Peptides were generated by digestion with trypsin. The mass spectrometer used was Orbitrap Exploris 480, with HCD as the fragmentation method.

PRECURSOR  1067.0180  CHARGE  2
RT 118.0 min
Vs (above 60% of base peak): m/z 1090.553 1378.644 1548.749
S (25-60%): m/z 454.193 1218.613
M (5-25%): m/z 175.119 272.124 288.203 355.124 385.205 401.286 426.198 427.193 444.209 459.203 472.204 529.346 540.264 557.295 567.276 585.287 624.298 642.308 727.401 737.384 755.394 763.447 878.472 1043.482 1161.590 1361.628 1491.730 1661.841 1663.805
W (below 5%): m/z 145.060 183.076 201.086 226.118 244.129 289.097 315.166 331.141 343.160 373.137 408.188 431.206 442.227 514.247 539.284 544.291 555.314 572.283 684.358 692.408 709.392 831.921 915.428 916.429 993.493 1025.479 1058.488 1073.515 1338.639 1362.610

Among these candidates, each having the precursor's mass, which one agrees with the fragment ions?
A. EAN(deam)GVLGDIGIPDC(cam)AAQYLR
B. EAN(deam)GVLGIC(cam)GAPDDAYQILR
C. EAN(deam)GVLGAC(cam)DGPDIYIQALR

Choice B (EAN(deam)GVLGIC(cam)GAPDDAYQILR). Matched b and y ions stand at 10 for A, 23 for B and 11 for C.

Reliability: 0.98
Identified fragments: 1090.553 = y9, 1378.644 = y12, 1548.749 = y14, 1218.613 = y11, 454.193 = b5-H2O, 1661.841 = y15, 624.298 = b7-H2O, 355.124 = b4-H2O, 1491.730 = y13, 472.204 = b5, 567.276 = b6-H2O, 763.447 = y6, 1161.590 = y10, 755.394 = b8, 585.287 = b6, 175.119 = y1, 444.209 = a5, 272.124 = internal-N(deam)GV, 642.308 = b7, 878.472 = y7, 288.203 = y2, 529.346 = y4, 557.295 = a6, 737.384 = b8-H2O, 1361.628 = y12-NH3, 1043.482 = b11, 727.401 = a8, 401.286 = y3, 373.137 = b4, 343.160 = internal-AN(deam)GV, 692.408 = y5, 916.429 = b9 iso1, 993.493 = y8, 915.428 = b9, 1025.479 = b11-H2O, 289.097 = internal-C(cam)GA, 226.118 = internal-GAP, 331.141 = internal-GIC(cam), 201.086 = b2, 183.076 = b2-H2O